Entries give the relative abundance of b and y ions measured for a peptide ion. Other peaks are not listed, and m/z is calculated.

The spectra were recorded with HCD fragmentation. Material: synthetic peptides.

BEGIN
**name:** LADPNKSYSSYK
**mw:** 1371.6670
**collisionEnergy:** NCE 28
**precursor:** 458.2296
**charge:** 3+
#m/z (Th)	int	assignment
147.113	6	y1
185.128	14	b2
300.155	6	b3
310.176	3	y2
397.208	3	y3
431.719	2	y7 2+
484.240	6	y4
488.740	6	y8 2+
537.267	100	y9 2+
594.780	34	y10 2+
630.299	43	y11 2+
647.304	6	y5
734.336	16	y6
862.430	8	y7
976.473	5	y8
1073.526	3	y9
END

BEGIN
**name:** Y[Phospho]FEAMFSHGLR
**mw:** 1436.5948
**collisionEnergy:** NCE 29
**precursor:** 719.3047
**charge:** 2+
#m/z (Th)	int	assignment
175.119	23	y1
288.203	3	y2
345.224	28	y3
358.696	2	y6 2+
391.105	69	b2
424.216	9	y7 2+
459.734	21	y8 2+
482.283	30	y4
520.148	31	b3
524.256	44	y9 2+
569.315	52	y5
591.185	38	b4
597.790	19	y10 2+
716.384	100	y6
722.226	8	b5
847.424	80	y7
918.461	89	y8
1047.504	53	y9
1093.385	6	b8
1150.406	3	b9
1263.490	6	b10
END

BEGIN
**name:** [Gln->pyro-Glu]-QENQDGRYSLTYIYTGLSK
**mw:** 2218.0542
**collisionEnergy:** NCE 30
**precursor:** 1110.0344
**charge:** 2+
#m/z (Th)	int	assignment
147.113	25	y1
234.145	97	y2
347.229	26	y3
355.125	3	b3
404.250	76	y4
483.183	5	b4
505.298	86	y5
531.218	3	b9 2+
587.760	2	b10 2+
598.210	5	b5
638.284	21	b11 2+
668.361	100	y6
719.815	9	b12 2+
776.357	24	b13 2+
781.445	27	y7
811.433	76	y14 2+
857.889	3	b14 2+
868.946	2	y15 2+
908.413	8	b15 2+
932.976	3	y16 2+
936.924	4	b16 2+
944.509	17	y8
974.396	9	b8
989.997	10	y17 2+
1036.982	2	b18 2+
1045.556	14	y9
1061.428	11	b9
1158.641	4	y10
1174.512	26	b10
1245.672	5	y11
1275.560	37	b11
1408.736	5	y12
1438.623	53	b12
1551.707	69	b13
1714.771	27	b14
1815.818	12	b15
1872.840	15	b16
1985.924	13	b17
END

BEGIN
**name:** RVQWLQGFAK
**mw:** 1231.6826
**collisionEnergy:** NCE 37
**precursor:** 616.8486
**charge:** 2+
#m/z (Th)	int	assignment
147.113	80	y1
218.150	70	y2
256.177	4	b2
342.203	12	b5 2+
365.218	12	y3
384.235	24	b3
406.232	4	b6 2+
422.240	22	y4
434.743	16	b7 2+
550.298	5	y5
570.315	43	b4
663.382	4	y6
683.399	52	b5
811.457	36	b6
849.462	2	y7
868.479	100	b7
1015.547	38	b8
1086.584	15	b9
END

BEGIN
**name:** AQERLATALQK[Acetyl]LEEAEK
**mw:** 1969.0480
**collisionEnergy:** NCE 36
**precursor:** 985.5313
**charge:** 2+
#m/z (Th)	int	assignment
147.113	55	y1
200.103	16	b2
276.155	29	y2
347.193	53	y3
476.235	44	y4
477.772	4	b9 2+
485.247	22	b4
598.331	5	b5
605.278	40	y5
626.854	90	b11 2+
669.368	22	b6
718.362	27	y6
770.416	23	b7
841.453	53	b8
888.467	17	y7
954.537	78	b9
1082.595	100	b10
1252.701	60	b11
1301.695	6	y11
1365.785	25	b12
1494.828	33	b13
1623.870	21	b14
1694.907	5	b15
END

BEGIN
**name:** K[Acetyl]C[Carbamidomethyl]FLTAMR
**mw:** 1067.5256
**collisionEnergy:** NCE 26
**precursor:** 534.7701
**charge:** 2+
#m/z (Th)	int	assignment
175.119	7	y1
306.159	7	y2
331.143	39	b2
377.197	14	y3
449.717	2	y7 2+
478.244	30	y4
591.328	32	y5
738.397	100	y6
898.427	33	y7
END

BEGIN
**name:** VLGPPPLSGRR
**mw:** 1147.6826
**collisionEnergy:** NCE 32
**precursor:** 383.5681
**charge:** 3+
#m/z (Th)	int	assignment
175.119	22	y1
213.160	14	b2
270.181	2	b3
343.209	22	y6 2+
388.242	2	y3
391.735	52	y7 2+
440.262	25	y8 2+
468.772	100	y9 2+
475.274	4	y4
525.314	21	y10 2+
588.358	3	y5
685.410	26	y6
782.463	32	y7
END

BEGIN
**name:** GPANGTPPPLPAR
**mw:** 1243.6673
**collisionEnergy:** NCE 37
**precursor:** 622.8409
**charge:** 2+
#m/z (Th)	int	assignment
155.081	16	b2
175.119	4	y1
226.119	7	b3
325.703	9	y6 2+
340.162	6	b4
343.209	8	y3
374.229	8	y7 2+
553.346	12	y5
650.398	22	y6
747.451	100	y7
848.499	5	y8
905.520	13	y9
1019.563	8	y10
1090.600	6	y11
END